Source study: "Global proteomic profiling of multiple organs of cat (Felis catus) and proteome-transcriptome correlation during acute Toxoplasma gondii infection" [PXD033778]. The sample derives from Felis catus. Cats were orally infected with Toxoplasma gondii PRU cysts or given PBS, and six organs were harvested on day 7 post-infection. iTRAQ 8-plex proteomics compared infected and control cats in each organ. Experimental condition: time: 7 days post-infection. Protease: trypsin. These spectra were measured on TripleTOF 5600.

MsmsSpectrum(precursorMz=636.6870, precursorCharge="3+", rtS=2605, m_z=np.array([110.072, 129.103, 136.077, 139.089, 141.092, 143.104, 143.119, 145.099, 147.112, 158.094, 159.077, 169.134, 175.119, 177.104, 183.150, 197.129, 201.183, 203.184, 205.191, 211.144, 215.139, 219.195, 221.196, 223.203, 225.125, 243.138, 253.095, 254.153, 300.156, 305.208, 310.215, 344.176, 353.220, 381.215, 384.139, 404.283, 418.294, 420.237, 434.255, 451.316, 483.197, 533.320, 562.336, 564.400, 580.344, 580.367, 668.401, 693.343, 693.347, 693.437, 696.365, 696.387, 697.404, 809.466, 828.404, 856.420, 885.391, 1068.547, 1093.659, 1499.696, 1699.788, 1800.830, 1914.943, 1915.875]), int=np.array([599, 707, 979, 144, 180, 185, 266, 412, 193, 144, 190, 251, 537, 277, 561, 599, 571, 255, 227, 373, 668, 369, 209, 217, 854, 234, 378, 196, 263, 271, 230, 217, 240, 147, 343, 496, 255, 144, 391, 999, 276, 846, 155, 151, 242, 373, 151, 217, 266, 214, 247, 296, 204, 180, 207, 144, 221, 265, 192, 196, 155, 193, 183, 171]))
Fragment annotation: y1 +K(itraq8) = 451.32; y2 +E = 580.37; y3 +L = 693.44; b1 +(itraq8)-V = 404.28; b2 +E = 533.32; b3 +Y = 696.39; b4 +L = 809.47; b7 +SDG = 1068.55; a3 = 668.40; Imm-Y = 136.08
Candidates, best first:
1) (itraq8)-VEYLSDGFLEK(itraq8) (0.99)
Calculated monoisotopic mass: 1907.0502 Da
Intensity explained: 23%
Bonds covered: 8 of 10
Order taken from the database: S5-G7